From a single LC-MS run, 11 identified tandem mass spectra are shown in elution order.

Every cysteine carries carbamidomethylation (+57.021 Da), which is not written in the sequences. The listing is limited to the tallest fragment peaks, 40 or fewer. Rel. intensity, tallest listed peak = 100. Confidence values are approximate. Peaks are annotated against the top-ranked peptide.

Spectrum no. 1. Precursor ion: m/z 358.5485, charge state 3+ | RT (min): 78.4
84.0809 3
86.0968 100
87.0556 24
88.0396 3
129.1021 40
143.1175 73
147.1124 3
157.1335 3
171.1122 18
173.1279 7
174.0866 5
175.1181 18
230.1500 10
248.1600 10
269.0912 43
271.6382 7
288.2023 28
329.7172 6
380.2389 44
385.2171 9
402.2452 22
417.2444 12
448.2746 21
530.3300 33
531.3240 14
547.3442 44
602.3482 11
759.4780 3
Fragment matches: 84.0809 is imm K-NH3, 86.0968 is imm L/I, 87.0556 is a1+, 174.0866 is a2+, 175.1181 is y1+, 230.1500 is int TK, 288.2023 is y2+, 329.7172 is y5++, 380.2389 is y6++, 417.2444 is y3+, 530.3300 is y4+, 759.4780 is y6+
Best candidate: NSITKIELR (confident, 99%)
Modified residues: none | Elemental formula: C46H84N14O15 | Cleavages seen: 6 of 8 | Residues the ladder does not order: N1-I3

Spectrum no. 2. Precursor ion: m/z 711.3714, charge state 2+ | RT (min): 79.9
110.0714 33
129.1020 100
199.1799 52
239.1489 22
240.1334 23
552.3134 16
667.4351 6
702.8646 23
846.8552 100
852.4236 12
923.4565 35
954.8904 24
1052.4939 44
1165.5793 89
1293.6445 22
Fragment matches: 239.1489 is b2-H2O+, 240.1334 is b2-NH3+, 552.3134 is y4+, 702.8646 is precursor-NH3++, 852.4236 is y7+, 923.4565 is y8+, 1052.4939 is y9+, 1165.5793 is y10+, 1293.6445 is y11+
Best candidate: KQLEANADITRY (confident, 99%)
Modified residues: none | Elemental formula: C61H100N18O21 | Cleavages seen: 6 of 11 | Residues the ladder does not order: N6-D8, I9-Y12

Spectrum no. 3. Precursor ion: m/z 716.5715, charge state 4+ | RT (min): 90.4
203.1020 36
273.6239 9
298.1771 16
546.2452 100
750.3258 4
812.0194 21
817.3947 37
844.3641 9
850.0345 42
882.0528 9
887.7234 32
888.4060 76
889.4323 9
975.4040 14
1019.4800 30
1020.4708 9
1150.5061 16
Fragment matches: 203.1020 is b2+, 273.6239 is y4++, 298.1771 is b3-H2O+, 546.2452 is y4+, 812.0194 is y22+++, 817.3947 is y7+, 850.0345 is y23+++, 887.7234 is y24+++, 975.4040 is y17++, 1019.4800 is y9+, 1150.5061 is y10+
Best candidate: TTLNGEGLQHEDGHSHMMAGTIPNCR (probable, 90%)
Modified residues: only the fixed ones | Elemental formula: C115H183N39O41S3 | Cleavages seen: 8 of 25 | Residues the ladder does not order: G5-Q9, H10-H16, M18-A19, G20-I22, P23-R26

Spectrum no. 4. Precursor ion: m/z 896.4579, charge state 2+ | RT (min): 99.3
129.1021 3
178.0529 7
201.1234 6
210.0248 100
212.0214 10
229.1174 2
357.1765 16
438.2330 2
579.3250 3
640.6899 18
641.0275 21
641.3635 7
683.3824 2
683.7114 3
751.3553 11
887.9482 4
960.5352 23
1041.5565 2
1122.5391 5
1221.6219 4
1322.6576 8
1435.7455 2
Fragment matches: 129.1021 is y1-H2O+, 201.1234 is a2+, 229.1174 is b2+, 357.1765 is b3+, 438.2330 is y3+, 751.3553 is y6+, 887.9482 is precursor-NH3++, 1041.5565 is b9+, 1122.5391 is y9+, 1221.6219 is y10+, 1322.6576 is y11+, 1435.7455 is y12+
Best candidate: DLQLTVNKEPTDYQK (confident, 99%)
Modified residues: none | Elemental formula: C78H126N20O28 | Cleavages seen: 7 of 14 | Residues the ladder does not order: D1-L2, N7-E9, P10-D12, Y13-K15

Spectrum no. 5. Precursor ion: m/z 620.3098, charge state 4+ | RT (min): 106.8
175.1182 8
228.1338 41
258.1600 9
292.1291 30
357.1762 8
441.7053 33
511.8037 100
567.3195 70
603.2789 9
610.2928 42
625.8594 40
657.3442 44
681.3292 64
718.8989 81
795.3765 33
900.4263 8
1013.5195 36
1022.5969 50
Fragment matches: 441.7053 is b10++, 511.8037 is y9++, 567.3195 is y10-H2O++, 610.2928 is b7+, 625.8594 is y11++, 681.3292 is b8+, 718.8989 is y12++, 795.3765 is b9+, 1022.5969 is y9+
Best candidate: SGSHLGAANSCWVEPDKHTLALK (probable, 90%)
Modified residues: only the fixed ones | Elemental formula: C107H168N32O34S | Cleavages seen: 7 of 22 | Residues the ladder does not order: S1-A7, V13-E14, P15-K23

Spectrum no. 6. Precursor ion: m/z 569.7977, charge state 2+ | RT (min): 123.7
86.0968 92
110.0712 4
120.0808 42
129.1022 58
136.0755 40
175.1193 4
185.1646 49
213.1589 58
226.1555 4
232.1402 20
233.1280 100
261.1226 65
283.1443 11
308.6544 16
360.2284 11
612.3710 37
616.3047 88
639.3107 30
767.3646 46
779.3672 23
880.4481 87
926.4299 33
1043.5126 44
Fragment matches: 86.0968 is imm L/I, 120.0808 is imm F, 136.0755 is imm Y, 175.1193 is y1+, 185.1646 is a2+, 213.1589 is b2+, 232.1402 is y2+, 233.1280 is int YP-CO, 261.1226 is int YP, 308.6544 is y6++, 360.2284 is b3+, 616.3047 is y6+, 779.3672 is y7+, 926.4299 is y8+
Best candidate: VLFYPTADGR (confident, 99%)
Modified residues: none | Elemental formula: C53H79N13O15 | Cleavages seen: 5 of 9 | Residues the ladder does not order: V1-L2, P5-D8

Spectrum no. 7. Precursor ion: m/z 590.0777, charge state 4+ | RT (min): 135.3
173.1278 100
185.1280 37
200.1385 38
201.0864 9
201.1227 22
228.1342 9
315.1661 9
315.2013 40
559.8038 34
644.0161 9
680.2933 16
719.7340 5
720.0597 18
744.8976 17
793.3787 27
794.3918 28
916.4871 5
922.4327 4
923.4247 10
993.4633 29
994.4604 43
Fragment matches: 173.1278 is a2+, 200.1385 is y2-H2O+, 201.1227 is b2+, 228.1342 is int LN, 315.1661 is b3+, 315.2013 is y3+, 559.8038 is y11++, 644.0161 is y18+++, 719.7340 is y20+++, 744.8976 is y14++
Best candidate: SLNIVDKVIQEPLGGAHRDPAK (probable, 90%)
Modified residues: none | Elemental formula: C103H173N31O32 | Cleavages seen: 6 of 21 | Residues the ladder does not order: S1-L2, V5-V8, I9-E11, P12-D19, P20-K22

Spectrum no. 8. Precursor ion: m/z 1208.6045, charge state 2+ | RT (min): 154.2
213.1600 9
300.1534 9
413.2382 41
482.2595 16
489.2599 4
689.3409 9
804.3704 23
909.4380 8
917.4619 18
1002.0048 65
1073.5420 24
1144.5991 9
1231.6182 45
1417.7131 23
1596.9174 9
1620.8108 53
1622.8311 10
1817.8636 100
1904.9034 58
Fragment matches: 213.1600 is b2+, 300.1534 is int AEV, 413.2382 is b4+, 489.2599 is y4+, 689.3409 is y6+, 804.3704 is y7+, 909.4380 is y18++, 917.4619 is y8+, 1073.5420 is y10+, 1144.5991 is y11+, 1231.6182 is y12+, 1417.7131 is y14+, 1817.8636 is y18+, 1904.9034 is y19+
Best candidate: VLAEVSPSSESVSAGVIDAEVQDK (confident, 99%)
Modified residues: none | Elemental formula: C102H170N26O41 | Cleavages seen: 12 of 23 | Residues the ladder does not order: V1-L2, A3-E4, P7-E10, S11-V12, G15-V16, A19-E20, V21-K24

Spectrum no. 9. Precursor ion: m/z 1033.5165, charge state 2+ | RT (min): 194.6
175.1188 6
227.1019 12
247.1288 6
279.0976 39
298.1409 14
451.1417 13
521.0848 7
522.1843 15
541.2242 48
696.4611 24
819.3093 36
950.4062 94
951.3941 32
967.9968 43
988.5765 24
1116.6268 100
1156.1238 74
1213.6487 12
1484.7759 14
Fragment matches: 227.1019 is int PE, 247.1288 is y2+, 279.0976 is int DY, 298.1409 is int PEA, 451.1417 is int GDYD, 541.2242 is int PEAAGD, 696.4611 is b6+, 950.4062 is y9+, 988.5765 is b8+, 1116.6268 is b9+, 1484.7759 is b13+
Best candidate: LKLLEVEYQPEAAGDYDL (probable, 90%)
Modified residues: none | Elemental formula: C94H144N20O32 | Cleavages seen: 5 of 17 | Residues the ladder does not order: L1-V6, E7-Y8, P10-A13, G14-Y16, D17-L18

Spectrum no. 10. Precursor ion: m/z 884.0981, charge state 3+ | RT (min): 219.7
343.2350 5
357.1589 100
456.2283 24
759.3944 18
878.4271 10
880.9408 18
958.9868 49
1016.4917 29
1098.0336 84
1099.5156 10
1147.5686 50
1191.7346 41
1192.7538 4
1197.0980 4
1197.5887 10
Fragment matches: 357.1589 is b3+, 456.2283 is b4+, 759.3944 is y12++, 878.4271 is precursor-NH3+++, 880.9408 is y15++, 958.9868 is y17++, 1016.4917 is y18++, 1098.0336 is y19++, 1147.5686 is y20++, 1197.0980 is y21++
Best candidate: CPVVYDGVGADTWLTSLDCLRPR (probable, 90%)
Modified residues: only the fixed ones | Elemental formula: C115H180N32O36S2 | Cleavages seen: 7 of 22 | Residues the ladder does not order: C1-P2, G7-V8, G9-D11, T12-R23

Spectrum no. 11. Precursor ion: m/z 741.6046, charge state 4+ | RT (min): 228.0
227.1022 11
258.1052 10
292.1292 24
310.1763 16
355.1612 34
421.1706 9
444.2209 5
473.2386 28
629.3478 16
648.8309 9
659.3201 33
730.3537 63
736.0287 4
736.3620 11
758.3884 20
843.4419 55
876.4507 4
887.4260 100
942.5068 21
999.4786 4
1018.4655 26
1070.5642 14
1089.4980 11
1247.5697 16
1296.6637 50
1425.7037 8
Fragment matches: 227.1022 is int EP, 292.1292 is int YQ, 310.1763 is y2+, 355.1612 is int QEP, 421.1706 is int YQE, 444.2209 is b7++, 473.2386 is y3+, 629.3478 is b5+, 648.8309 is y10++, 659.3201 is y4+, 730.3537 is y5+, 758.3884 is b6+, 843.4419 is y6+, 887.4260 is b7+, 942.5068 is y7+, 1018.4655 is b8+, 1070.5642 is y8+, 1089.4980 is b9+, 1247.5697 is b11+, 1296.6637 is y10+, 1425.7037 is y11+
Best candidate: VREMIEEMASAYQEPEQVIAWYYK (confident, 99%)
Modified residues: none | Elemental formula: C134H199N31O41S2 | Cleavages seen: 15 of 23 | Residues the ladder does not order: V1-I5, S10-A11, Y12-Q13, P15-E16, Y23-K24

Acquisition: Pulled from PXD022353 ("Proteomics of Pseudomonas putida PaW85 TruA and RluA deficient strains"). The biological source of the sample is Pseudomonas putida KT2440. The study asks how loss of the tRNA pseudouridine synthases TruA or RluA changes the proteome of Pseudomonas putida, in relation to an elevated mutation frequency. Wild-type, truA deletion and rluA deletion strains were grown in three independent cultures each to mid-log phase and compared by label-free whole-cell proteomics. Conditions of this sample: strain: PaW85 (KT2440 isogenic); material: whole cells; genotype: wild type; medium: M9 glucose + casamino acids; time: mid-log phase. Digestion protease: trypsin. Data acquired on LTQ Orbitrap XL.